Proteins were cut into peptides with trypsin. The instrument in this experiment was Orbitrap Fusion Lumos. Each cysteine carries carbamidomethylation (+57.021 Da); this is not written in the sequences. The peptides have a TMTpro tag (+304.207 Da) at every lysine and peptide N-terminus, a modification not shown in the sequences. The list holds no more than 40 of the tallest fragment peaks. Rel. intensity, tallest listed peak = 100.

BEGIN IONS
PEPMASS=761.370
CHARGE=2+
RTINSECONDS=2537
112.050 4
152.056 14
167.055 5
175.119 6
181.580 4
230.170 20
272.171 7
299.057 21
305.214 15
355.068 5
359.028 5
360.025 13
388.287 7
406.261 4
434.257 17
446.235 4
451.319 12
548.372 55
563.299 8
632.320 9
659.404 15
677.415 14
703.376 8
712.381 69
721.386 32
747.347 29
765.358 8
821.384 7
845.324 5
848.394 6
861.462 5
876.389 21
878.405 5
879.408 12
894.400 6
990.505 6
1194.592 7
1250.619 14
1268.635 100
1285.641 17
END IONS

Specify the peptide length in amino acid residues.
7 residues long.

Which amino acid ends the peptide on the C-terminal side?
It is lysine (K).

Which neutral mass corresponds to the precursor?
The calculation (m/z − 1.00728) × 2 returns 1520.725 Da.

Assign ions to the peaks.
451.32 is y1 +K | 548.37 is y2 +P | 677.42 is y3 +E | 434.26 is b1 +E | 563.30 is b2 +E | 845.32 is b4 +S(+79.97)D | 659.40 is y3-H2O | 861.46 is y5-H3PO4 | 990.51 is y6-H3PO4 | 632.32 is b3-H3PO4 | 747.35 is b4-H3PO4 | 876.39 is b5-H3PO4 | 406.26 is a1 | 712.38 is parent-H3PO4^2 | 305.21 is tag ion

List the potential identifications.
EES(+79.97)DEPK (0.99)

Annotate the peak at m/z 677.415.
At m/z 677.415: y3, corresponding to the last 3 residues (EPK), charge 1+.

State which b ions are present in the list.
b1, b2 and b4.